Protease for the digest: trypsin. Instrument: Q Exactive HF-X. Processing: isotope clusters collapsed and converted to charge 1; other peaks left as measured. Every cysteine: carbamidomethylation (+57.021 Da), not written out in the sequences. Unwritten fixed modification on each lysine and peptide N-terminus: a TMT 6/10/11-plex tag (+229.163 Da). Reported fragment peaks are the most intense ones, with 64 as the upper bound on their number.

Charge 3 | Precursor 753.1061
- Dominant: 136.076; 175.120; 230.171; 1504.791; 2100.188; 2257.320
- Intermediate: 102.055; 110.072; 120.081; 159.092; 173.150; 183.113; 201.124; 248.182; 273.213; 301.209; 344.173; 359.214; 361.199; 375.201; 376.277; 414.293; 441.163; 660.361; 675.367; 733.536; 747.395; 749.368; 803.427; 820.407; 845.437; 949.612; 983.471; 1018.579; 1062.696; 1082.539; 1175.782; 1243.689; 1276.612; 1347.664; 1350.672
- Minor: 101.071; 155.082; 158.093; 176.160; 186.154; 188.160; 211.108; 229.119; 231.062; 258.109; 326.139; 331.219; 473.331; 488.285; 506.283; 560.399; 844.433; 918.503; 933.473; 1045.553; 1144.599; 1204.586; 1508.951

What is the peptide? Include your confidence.
1) EFQDAYVLLSEKK (prob. 0.99)

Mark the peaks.
* 376.28 = y1
* 733.54 = y2
* 949.61 = y4
* 1062.70 = y5
* 1175.78 = y6
* 1508.95 = y9
* 359.21 = b1
* 506.28 = b2
* 749.37 = b4
* 820.41 = b5
* 983.47 = b6
* 1082.54 = b7
* 331.22 = a1
* 2257.32 = precursor
* 101.07 = immonium Q
* 102.06 = immonium E
* 120.08 = immonium F
* 136.08 = immonium Y
* 230.17 = tag ion

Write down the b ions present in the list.
b1, b2, b4, b5, b6 and b7.

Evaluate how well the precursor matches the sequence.
The theoretical value, m/z 753.1064, yields a relative error of -0.4 ppm.

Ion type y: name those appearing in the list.
y1, y2, y4, y5, y6 and y9.